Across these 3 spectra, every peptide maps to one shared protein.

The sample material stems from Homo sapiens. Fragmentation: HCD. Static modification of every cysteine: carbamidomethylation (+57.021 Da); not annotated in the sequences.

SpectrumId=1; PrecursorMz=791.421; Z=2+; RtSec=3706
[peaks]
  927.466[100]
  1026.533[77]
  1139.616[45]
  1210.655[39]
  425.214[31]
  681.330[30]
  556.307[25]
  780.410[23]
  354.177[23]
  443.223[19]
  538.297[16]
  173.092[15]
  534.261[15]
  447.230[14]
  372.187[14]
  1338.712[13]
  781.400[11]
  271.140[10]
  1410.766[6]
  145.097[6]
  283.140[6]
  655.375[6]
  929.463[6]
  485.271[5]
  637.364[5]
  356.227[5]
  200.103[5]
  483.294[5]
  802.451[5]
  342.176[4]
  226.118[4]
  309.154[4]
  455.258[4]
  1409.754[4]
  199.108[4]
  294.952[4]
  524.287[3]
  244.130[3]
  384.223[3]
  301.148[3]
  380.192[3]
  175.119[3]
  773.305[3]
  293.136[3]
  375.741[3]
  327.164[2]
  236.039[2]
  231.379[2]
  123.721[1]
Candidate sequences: {"TAAGAALVFVFSSGQR": "99%"}
Marked peaks:
145.097	a2
173.092	b2
175.119	y1
200.103	int(AAG)
226.118	b3-H2O
244.130	b3
271.140	int(AAGA)
283.140	b4-H2O
301.148	b4
354.177	b5-H2O
372.187	b5
425.214	b6-H2O
443.223	b6
447.230	y4
534.261	y5
538.297	b7-H2O
556.307	b7
637.364	b8-H2O
655.375	b8
681.330	y6
802.451	b9
927.466	y8
1026.533	y9
1139.616	y10
1210.655	y11
1338.712	y13
1409.754	y14
1410.766	y14 isotope

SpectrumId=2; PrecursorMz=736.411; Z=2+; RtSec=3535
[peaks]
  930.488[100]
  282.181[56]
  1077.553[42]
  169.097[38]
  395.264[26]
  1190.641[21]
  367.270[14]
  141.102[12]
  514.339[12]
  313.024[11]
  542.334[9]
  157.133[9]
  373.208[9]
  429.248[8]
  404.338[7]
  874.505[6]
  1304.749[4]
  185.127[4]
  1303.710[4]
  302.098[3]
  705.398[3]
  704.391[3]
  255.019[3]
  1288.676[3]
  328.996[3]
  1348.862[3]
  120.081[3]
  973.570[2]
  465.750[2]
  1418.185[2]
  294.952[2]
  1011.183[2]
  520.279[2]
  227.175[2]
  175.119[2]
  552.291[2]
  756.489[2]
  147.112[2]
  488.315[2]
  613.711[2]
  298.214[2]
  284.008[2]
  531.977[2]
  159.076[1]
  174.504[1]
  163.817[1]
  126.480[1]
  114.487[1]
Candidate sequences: {"PALLFPESELSIR": "99%"}
Marked peaks:
120.081	imm F
141.102	a2
157.133	int(AL-CO)
169.097	b2
175.119	y1
185.127	int(AL)
227.175	int(LL)
282.181	b3
298.214	int(ALL)
367.270	a4
395.264	b4
465.750	y8++
488.315	y4
514.339	a5
542.334	b5
704.391	y6
930.488	y8
1077.553	y9
1190.641	y10
1303.710	y11

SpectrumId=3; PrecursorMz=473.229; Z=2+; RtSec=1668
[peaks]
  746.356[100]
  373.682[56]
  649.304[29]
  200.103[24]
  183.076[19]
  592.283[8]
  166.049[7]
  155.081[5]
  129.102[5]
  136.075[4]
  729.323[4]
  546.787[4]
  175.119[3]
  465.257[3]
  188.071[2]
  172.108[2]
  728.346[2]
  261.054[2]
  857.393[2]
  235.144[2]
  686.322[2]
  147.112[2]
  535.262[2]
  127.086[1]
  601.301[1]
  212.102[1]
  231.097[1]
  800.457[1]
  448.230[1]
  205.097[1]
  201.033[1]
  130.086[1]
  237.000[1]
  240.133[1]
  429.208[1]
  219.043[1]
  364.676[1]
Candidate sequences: {"AQPGGSSWR": "99%"}
Marked peaks:
127.086	int(PG-CO)
155.081	int(PG)
172.108	a2
175.119	y1
183.076	b2-NH3
200.103	b2
212.102	int(PGG)
364.676	y7-H2O++
373.682	y7++
448.230	y3
535.262	y4
592.283	y5
649.304	y6
728.346	y7-H2O
746.356	y7
857.393	y8-NH3

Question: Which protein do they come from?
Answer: Zinc transporter ZIP11 (SLC39A11, Q8N1S5).

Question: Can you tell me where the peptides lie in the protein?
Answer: TAAGAALVFVFSSGQR (22-37), PALLFPESELSIR (130-142), AQPGGSSWR (184-192).

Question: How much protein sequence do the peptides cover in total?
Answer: They cover 38 of 342 residues (11%).